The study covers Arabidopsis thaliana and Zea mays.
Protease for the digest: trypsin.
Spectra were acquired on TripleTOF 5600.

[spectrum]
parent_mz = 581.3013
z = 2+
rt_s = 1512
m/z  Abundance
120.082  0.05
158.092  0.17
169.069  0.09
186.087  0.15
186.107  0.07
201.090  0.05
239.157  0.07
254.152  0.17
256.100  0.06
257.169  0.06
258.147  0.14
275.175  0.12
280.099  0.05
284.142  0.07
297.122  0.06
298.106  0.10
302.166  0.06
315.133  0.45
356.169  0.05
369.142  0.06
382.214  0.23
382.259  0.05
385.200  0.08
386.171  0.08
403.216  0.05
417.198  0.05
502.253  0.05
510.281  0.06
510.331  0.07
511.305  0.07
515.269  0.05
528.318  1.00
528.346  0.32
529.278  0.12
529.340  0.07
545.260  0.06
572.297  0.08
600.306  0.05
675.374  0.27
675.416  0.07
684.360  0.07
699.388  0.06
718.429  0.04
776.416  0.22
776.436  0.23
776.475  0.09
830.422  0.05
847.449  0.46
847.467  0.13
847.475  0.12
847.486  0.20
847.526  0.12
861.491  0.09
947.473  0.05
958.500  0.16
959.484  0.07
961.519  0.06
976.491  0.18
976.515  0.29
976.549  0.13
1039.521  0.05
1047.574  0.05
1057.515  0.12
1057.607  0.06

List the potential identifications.
1. NAEATFPGVQK (firm)

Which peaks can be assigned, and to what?
120.082: Imm-F
158.092: a2
186.087: b2
201.090: int(AE)
254.152: int(PGV)
258.147: y2-NH3
275.175: y2
297.122: b3-H2O
298.106: b3-NH3
315.133: b3
369.142: b4-NH3
382.214: int(PGVQ)
386.171: b4
515.269: y10-H2O++
528.318: y5
572.297: parent-H2O++
675.374: y6
776.436: y7
847.467: y8
958.500: y9-H2O
959.484: y9-NH3
976.515: y9
1047.574: y10

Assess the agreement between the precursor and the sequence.
Since the calculated m/z is 581.2986, the error works out to +4.7 ppm.

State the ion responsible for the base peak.
It is y5 at m/z 528.318: the last 5 residues (PGVQK), charge 1+.

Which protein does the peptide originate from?
apyrase (LOC100272244, A0A1D6IMK8, Zea mays), residues 399 to 409 (not unique: other genes encoding it, 5).

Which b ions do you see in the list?
b2, b3 and b4.